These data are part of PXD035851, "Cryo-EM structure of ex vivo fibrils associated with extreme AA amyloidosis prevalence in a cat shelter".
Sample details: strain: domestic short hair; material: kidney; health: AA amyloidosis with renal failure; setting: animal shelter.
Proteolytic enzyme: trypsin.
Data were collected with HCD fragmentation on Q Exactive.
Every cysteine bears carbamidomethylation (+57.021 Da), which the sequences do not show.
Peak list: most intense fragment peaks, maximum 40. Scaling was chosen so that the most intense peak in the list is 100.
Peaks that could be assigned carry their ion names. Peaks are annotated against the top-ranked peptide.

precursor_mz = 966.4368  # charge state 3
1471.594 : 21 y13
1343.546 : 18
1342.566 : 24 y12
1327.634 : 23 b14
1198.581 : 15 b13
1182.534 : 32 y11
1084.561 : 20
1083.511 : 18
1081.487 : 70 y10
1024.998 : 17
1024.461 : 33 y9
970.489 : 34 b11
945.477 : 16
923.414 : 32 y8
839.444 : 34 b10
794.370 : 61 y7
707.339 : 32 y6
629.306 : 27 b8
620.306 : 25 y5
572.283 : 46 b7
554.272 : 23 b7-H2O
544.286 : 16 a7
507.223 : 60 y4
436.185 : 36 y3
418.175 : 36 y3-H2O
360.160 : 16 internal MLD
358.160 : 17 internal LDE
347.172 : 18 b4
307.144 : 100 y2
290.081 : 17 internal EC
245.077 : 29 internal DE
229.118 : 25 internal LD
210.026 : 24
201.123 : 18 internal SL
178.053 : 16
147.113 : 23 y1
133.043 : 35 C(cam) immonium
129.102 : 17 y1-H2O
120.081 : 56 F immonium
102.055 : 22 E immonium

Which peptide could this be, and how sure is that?
AAFGPGAGPIMLDEVECTGTESSLAECK (almost certain)